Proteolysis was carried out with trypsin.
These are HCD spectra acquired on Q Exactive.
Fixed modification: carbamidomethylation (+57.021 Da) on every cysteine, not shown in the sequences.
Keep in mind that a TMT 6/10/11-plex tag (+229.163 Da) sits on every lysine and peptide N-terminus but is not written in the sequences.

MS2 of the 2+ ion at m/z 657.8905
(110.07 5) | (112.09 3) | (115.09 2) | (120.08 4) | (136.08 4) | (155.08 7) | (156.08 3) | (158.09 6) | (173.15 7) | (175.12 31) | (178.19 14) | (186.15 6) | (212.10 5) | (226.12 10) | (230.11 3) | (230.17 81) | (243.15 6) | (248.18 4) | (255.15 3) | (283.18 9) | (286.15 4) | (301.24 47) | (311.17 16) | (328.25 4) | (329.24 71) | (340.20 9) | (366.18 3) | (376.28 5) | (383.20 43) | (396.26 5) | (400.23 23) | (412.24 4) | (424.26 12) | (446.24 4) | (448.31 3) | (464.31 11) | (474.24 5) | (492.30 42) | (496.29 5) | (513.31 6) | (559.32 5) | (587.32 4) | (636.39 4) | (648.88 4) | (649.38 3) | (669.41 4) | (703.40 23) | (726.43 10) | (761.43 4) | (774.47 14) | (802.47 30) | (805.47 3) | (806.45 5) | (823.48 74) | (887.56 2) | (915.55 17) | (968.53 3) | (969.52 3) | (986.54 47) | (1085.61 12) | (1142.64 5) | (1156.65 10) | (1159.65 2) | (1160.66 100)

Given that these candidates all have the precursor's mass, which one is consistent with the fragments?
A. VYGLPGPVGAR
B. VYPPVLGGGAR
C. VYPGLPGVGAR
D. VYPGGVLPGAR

The answer is D, VYPGGVLPGAR. Matches among the b and y ions: 6 for A, 7 for B, 8 for C and 13 for D.

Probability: 99%
Fragment annotation: 230.17 intact tag, 823.48 y9, 329.24 b1, 301.24 a1, 986.54 y10, 383.20 y4-NH3, 492.30 b2, 175.12 y1, 802.47 b6, 703.40 b5, 400.23 y4, 915.55 b7, 311.17 int(PGGV), 774.47 a6, 424.26 int(PGGVL), 464.31 a2, 226.12 int(PGA), 726.43 y8, 155.08 int(PG), 158.09 y1-NH3, 513.31 y5, 496.29 y5-NH3, 212.10 int(PGG), 806.45 y9-NH3, 286.15 y3-NH3, 648.88 precursor-H2O^2+, 136.08 imm. Y, 669.41 y7, 412.24 y9^2+, 649.38 precursor-NH3^2+, 969.52 y10-NH3, 112.09 imm. R-NH3, 887.56 a7